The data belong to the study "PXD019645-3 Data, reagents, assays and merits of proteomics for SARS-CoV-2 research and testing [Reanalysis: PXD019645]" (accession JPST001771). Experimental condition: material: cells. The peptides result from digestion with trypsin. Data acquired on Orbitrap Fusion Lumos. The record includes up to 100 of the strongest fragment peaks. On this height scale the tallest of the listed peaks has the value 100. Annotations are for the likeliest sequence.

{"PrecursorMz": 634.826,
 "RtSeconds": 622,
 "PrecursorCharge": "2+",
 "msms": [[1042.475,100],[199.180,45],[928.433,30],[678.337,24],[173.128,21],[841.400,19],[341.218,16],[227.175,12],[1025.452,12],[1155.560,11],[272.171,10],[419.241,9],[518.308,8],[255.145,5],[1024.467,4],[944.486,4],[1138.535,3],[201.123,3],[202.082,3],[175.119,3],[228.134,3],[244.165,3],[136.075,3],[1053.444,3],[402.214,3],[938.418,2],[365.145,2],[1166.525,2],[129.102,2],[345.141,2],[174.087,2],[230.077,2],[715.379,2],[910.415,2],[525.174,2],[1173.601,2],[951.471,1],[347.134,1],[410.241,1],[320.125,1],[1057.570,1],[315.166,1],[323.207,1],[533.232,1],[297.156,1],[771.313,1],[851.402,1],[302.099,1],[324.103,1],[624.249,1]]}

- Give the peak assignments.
  175.119 y1, 272.171 y2, 419.241 y3, 518.308 y4, 678.337 y5, 841.400 y6, 928.433 y7, 1042.475 y8, 1155.560 y9, 227.175 b2, 341.218 b3, 255.145 y2-NH3, 402.214 y3-NH3, 910.415 y7-H2O, 1024.467 y8-H2O, 1025.452 y8-NH3, 1138.535 y9-NH3, 323.207 b3-H2O, 410.241 b4-H2O, 199.180 a2, 174.087 int. NS-CO, 202.082 int. NS, 228.134 int. IN, 324.103 int. YC(cam), 347.134 int. NSY-H2O, 365.145 int. NSY, 525.174 int. NSYC(cam), 136.075 imm Y

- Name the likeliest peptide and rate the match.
  IINSYC(cam)VFPR
Confidence: firm
Other candidates: none found
Apparently also in the isolation window: SLGGDEGLDITQDMKPPK, charge 3, m/z 634.31; its peaks: 201.123 b2, 244.165 y2, 315.166 b4, 715.379 y6, 944.486 y8, 1057.570 y9